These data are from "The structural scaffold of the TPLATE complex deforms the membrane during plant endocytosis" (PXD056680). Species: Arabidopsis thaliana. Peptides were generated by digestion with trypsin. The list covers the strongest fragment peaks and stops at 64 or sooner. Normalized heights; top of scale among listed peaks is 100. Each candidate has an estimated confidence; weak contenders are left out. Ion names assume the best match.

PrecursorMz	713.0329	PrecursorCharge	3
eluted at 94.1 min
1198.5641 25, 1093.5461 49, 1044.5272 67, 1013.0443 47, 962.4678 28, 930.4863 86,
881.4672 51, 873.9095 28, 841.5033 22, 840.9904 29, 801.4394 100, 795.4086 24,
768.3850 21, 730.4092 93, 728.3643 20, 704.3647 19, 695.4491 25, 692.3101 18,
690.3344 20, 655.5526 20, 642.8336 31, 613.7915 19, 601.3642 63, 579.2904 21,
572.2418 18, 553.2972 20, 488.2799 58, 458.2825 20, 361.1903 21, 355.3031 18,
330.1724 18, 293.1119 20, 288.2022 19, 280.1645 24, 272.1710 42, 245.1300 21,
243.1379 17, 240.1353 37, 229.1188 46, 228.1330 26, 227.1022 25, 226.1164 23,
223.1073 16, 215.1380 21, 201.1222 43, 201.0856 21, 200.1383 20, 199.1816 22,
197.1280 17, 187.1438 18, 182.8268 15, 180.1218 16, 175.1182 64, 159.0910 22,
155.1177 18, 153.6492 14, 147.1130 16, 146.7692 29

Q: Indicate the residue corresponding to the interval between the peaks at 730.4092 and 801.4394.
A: The observed gap, 71.0302, agrees with the residue mass of alanine (A), 71.0371.

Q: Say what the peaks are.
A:
175.1182  y1
180.1218  y3(2+)
201.0856  internal EA
201.1222  a2
227.1022  internal PE
229.1188  b2
288.2022  y2
293.1119  internal YE
488.2799  y4
601.3642  y5
730.4092  y6
768.3850  b7
801.4394  y7
881.4672  b8
930.4863  y8
1044.5272  b9
1093.5461  y9

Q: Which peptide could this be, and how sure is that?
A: LDANKPELYYEAEIEAIR (confidence 0.99)

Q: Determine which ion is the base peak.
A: It is y7 at m/z 801.4394: the last 7 residues (AEIEAIR), charge 1+.

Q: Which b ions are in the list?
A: b2, b7, b8 and b9.

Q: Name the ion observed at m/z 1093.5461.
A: The peak at m/z 1093.5461 is y9: the last 9 residues (YEAEIEAIR), charge 1+.